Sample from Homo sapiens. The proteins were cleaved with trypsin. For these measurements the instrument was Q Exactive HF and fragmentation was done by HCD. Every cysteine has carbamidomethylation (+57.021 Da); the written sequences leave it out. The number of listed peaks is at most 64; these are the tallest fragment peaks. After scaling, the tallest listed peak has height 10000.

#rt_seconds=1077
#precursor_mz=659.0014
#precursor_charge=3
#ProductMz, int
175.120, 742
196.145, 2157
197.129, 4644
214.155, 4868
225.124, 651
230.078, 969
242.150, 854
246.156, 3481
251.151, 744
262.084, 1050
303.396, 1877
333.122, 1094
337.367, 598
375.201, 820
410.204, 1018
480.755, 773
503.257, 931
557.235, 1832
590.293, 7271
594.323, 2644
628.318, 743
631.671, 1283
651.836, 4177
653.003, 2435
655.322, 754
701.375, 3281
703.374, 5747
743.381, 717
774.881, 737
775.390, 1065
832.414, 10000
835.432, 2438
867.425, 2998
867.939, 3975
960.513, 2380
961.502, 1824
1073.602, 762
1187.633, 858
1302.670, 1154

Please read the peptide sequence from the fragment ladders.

For the precursor at m/z 659.0014 in charge state 3+, the neutral mass is 1973.982 Da.

We read the y series from the C-terminus, starting from water plus a proton (19.018):
y1 175.120: +156.102 = R
y2 246.156: +71.036 = A
y3 375.201: +129.045 = E
y4 503.257: +128.056 = Q
y5 590.293: +87.036 = S
y6 703.374: +113.081 = L/I
y7 832.414: +129.040 = E
y8 960.513: +128.099 = K
y9 1073.602: +113.089 = L/I
y10 1187.633: +114.031 = N
y11 1302.670: +115.037 = tentatively D
Delta mass, final y ion to intact peptide (MH+): 672.32 = a gap, not read here

Putting the steps together: <gap 672.32><gap 115.037>NLKELSQEAR. This is not a full sequence. L is written for L/I.

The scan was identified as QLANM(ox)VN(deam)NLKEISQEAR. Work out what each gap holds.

QLANM(ox)V weighs 672.326, for the gap of 672.32.
N(deam) weighs 115.027, for the gap of 115.037.
Total: 1973.984 Da calculated, 1973.982 Da from the precursor.

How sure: very high, 98%
Peak assignments: y(7) (832.414) | y(5) (590.293) | y(6) (703.374) | a(2) (214.155) | y(11)(2+) (651.836) | y(2) (246.156) | y(12)(2+) (701.375) | y(15)(2+) (867.425) | y(10)(2+) (594.323) | y(15)-CH4SO(2+) (835.432) | precursor-H2O(3+) (653.003) | y(8) (960.513) | b(5)-NH3 (557.235) | y(11) (1302.670) | internal-ANM(ox) (333.122) | internal-NM(ox) (262.084) | b(4)-NH3 (410.204) | internal-N(deam)N (230.078) | y(4) (503.257) | y(10) (1187.633) | b(2) (242.150) | y(3) (375.201) | y(8)(2+) (480.755) | y(9) (1073.602) | b(6)-H2O (655.322) | y(1) (175.120) | y(13)(2+) (774.881) | b(2)-NH3 (225.124)